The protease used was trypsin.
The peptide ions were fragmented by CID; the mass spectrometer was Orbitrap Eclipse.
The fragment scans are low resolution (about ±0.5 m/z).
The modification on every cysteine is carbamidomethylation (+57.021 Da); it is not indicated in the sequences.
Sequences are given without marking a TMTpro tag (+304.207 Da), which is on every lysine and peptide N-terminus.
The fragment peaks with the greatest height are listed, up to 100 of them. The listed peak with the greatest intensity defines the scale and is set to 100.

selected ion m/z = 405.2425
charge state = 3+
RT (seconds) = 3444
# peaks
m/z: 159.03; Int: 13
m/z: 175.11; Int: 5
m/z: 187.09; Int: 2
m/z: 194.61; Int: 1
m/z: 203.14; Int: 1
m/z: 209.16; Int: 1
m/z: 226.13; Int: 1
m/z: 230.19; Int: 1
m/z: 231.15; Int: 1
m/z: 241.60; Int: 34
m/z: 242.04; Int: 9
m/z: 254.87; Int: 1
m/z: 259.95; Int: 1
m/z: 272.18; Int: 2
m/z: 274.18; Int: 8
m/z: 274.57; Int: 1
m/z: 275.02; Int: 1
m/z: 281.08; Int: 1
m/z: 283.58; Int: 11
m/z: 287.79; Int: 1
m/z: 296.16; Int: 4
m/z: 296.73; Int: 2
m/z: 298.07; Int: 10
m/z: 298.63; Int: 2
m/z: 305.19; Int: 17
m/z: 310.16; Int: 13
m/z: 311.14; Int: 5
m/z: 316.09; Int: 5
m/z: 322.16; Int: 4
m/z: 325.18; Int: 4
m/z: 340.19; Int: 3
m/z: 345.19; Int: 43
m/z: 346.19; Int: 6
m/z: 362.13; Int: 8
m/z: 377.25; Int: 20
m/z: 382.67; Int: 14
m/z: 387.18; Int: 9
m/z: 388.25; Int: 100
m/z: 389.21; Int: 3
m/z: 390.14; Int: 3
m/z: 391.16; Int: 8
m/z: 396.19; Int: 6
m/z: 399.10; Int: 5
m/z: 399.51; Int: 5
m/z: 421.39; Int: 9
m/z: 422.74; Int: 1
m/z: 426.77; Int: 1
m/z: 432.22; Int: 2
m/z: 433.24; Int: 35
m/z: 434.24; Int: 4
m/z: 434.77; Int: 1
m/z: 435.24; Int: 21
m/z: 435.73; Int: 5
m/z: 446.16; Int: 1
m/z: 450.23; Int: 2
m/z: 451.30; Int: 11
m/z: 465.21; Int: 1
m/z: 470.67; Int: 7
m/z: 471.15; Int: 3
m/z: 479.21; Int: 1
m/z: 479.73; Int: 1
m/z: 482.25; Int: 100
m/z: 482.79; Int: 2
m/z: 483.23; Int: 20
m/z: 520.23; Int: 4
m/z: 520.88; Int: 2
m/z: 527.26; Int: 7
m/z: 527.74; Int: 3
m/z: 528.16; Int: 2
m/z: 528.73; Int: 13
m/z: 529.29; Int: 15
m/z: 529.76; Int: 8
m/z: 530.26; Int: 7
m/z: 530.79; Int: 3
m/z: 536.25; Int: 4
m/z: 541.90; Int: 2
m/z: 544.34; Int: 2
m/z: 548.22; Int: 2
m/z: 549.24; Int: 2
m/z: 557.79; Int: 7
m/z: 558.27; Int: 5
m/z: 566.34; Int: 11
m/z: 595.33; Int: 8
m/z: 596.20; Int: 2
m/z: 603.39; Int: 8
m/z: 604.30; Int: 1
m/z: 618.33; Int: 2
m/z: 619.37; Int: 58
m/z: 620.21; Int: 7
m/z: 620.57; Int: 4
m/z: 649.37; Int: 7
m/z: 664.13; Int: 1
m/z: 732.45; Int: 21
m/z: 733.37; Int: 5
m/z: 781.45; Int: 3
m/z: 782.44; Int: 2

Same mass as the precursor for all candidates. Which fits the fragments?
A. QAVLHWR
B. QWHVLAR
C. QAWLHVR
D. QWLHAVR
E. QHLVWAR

D, QWLHAVR. b and y ions matched in the spectrum: 7 for A, 8 for B, 7 for C, 15 for D and 7 for E.

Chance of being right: 99%
Fragment assignments:
m/z 175.11: y1
m/z 274.18: y2
m/z 345.19: y3
m/z 482.25: y4
m/z 241.60: y4++
m/z 595.33: y5
m/z 298.07: y5++
m/z 781.45: y6
m/z 391.16: y6++
m/z 433.24: b1
m/z 619.37: b2
m/z 310.16: b2++
m/z 732.45: b3
m/z 435.24: b4++
m/z 520.23: b6++
m/z 159.03: imm. W
m/z 434.24: b1 iso1
m/z 596.20: y5 iso1
m/z 620.21: b2 iso1
m/z 733.37: b3 iso1
m/z 782.44: y6 iso1